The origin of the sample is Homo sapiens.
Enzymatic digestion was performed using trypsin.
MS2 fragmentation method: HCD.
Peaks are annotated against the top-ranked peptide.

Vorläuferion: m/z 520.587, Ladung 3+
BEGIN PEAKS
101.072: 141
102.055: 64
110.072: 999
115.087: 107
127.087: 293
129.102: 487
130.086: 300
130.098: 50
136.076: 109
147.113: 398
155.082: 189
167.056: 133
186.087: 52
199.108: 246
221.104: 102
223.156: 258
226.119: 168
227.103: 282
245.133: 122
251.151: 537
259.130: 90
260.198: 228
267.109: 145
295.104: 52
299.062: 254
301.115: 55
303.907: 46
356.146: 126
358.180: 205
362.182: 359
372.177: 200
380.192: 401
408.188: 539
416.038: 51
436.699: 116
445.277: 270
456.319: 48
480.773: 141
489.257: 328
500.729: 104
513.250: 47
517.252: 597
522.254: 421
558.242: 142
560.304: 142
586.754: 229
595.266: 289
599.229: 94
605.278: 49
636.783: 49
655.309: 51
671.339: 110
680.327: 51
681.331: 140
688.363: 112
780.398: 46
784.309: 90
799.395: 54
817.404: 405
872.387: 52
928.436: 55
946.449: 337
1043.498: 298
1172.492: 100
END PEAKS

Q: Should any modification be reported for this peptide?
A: Yes, specifically deamidation on Q7.

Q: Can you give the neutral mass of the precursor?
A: 1558.739 Da, i.e. (m/z − 1.00728) × 3.

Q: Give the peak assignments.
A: y1 +K at 147.113, y2 +L at 260.198, y4 +GQ at 445.277, y5 +D at 560.304, y6 +Q at 688.363, y7 +Q(deam) at 817.404, y8 +E at 946.449, y9 +P at 1043.498, y9++ at 522.254, y11++ +EH at 655.309, b2 +HL at 251.151, b3 +E at 380.192, b4 +H at 517.252, b4++ at 259.130, b6++ +PE at 372.177, b7 +Q(deam) at 872.387, b7++ at 436.699, b8++ +Q at 500.729, b9++ +D at 558.242, b10 +G at 1172.492, b10++ at 586.754, y1-H2O at 129.102, y1-NH3 at 130.086, y6-NH3 at 671.339, y7-H2O at 799.395, y8-H2O at 928.436, y9-H2O++ at 513.250, b3-H2O at 362.182, a2 at 223.156, a4 at 489.257, internal-GQ at 186.087, internal-PE-CO at 199.108, internal-PE at 227.103, internal-EH at 267.109, internal-QDG at 301.115, internal-PEQ(deam) at 356.146, internal-PEQ(deam)QD at 599.229, Imm-Q at 101.072, Imm-E at 102.055, Imm-H at 110.072

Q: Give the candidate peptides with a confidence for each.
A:
  HLEHPEQ(deam)QDGQLK | confident, 99%